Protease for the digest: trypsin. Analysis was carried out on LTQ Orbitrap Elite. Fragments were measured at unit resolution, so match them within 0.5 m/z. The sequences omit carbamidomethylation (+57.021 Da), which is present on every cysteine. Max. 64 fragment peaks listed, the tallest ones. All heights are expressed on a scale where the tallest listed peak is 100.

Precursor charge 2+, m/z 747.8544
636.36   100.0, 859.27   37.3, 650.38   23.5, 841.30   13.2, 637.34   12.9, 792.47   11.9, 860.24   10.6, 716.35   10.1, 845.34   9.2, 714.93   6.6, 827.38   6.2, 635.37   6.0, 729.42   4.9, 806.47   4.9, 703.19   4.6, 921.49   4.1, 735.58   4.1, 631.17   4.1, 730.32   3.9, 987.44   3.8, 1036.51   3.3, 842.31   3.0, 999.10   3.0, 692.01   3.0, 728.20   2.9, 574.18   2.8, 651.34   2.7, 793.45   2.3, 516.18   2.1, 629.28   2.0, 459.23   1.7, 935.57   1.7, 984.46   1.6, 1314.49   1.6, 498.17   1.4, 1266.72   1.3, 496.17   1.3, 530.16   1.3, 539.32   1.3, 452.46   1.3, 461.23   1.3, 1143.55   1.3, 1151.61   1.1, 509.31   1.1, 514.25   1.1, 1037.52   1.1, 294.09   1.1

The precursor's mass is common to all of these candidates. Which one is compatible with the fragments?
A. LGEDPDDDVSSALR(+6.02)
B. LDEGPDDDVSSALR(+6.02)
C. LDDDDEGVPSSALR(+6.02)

C
Looking at matched b and y ions, we get 4 for A, 5 for B and 16 for C.

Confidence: 99%
Peaks accounted for:
y5	539.32
b5	574.18
y6	636.36
y6 M+1	637.34
b6	703.19
y8	792.47
y8 M+1	793.45
b8-H2O	841.30
b8	859.27
b8 M+1	860.24
y9	921.49
y10	1036.51
y10 M+1	1037.52